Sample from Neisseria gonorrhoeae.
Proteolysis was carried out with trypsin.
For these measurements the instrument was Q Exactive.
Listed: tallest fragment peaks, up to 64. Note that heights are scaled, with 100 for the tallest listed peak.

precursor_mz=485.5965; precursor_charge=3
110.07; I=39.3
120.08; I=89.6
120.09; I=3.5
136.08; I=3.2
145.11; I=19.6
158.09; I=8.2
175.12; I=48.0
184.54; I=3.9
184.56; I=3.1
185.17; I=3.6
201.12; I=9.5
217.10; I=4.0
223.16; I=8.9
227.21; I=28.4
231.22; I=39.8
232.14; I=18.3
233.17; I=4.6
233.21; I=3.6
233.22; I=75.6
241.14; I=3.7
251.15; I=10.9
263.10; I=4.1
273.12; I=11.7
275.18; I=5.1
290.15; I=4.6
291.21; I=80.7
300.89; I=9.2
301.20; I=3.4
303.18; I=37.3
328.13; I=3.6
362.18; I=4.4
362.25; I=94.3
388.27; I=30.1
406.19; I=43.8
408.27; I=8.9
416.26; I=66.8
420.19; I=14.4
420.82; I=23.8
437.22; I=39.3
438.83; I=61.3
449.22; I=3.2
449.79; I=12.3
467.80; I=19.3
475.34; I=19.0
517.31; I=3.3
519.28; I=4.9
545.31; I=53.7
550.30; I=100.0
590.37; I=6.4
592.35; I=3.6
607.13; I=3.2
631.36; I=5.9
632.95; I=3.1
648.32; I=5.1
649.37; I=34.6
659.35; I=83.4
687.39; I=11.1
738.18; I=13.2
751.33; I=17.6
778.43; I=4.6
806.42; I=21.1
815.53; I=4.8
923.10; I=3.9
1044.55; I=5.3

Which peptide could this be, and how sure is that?
- (itraq4)-SALENFVIFDR, probability 99%

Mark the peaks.
* 120.08 = Imm-F
* 145.11 = tag ion
* 158.09 = y1-NH3
* 175.12 = y1
* 232.14 = b1
* 263.10 = internal-FD
* 273.12 = y2-NH3
* 275.18 = a2
* 290.15 = y2
* 303.18 = b2
* 388.27 = a3
* 416.26 = b3
* 420.19 = y3-NH3
* 437.22 = y3
* 517.31 = a4
* 545.31 = b4
* 550.30 = y4
* 631.36 = y5-H2O
* 649.37 = y5
* 659.35 = b5
* 778.43 = y6-H2O
* 806.42 = b6

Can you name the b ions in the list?
b1, b2, b3, b4, b5 and b6.

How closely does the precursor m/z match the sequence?
By calculation the m/z is 485.5968, which means an error of -0.7 ppm.

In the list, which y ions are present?
y1, y2, y3, y4 and y5.

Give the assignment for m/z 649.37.
You are looking at y5 at m/z 649.37, which corresponds to the last 5 residues (VIFDR), charge 1+.